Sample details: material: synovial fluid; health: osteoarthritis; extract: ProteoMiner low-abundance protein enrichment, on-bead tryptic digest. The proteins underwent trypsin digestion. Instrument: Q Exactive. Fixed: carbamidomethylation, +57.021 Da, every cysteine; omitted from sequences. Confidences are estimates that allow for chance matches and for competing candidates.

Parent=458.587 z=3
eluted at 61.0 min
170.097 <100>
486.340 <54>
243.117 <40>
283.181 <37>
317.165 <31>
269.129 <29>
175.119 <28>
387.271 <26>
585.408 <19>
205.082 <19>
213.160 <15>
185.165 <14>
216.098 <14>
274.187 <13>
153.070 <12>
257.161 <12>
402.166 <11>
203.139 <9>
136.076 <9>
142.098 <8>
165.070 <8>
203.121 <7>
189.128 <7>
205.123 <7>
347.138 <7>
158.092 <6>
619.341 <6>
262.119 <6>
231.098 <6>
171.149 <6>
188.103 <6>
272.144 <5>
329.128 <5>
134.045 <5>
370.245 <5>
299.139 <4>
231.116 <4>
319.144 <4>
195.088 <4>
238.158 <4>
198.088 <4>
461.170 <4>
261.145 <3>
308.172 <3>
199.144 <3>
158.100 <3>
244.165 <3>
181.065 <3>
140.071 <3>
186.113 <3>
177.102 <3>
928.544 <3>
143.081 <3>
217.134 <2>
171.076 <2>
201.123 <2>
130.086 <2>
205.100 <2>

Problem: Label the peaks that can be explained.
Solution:
mz,ion
158.09,y1-NH3
175.12,y1
188.10,a2
198.09,b2-H2O
216.10,b2
257.16,y2-NH3
274.19,y2
319.14,a3
329.13,b3-H2O
347.14,b3
370.25,y3-NH3
387.27,y3
461.17,int(MVDD)
486.34,y4
585.41,y5
928.54,y8

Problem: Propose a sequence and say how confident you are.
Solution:
1) NTMVDDLVVLVR	almost certain

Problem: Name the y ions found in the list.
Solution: y1, y2, y3, y4, y5 and y8.

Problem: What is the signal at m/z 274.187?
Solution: The peak at m/z 274.187 belongs to y2, i.e. the last 2 residues (VR), charge 1+.

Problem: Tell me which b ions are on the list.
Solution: b2 and b3.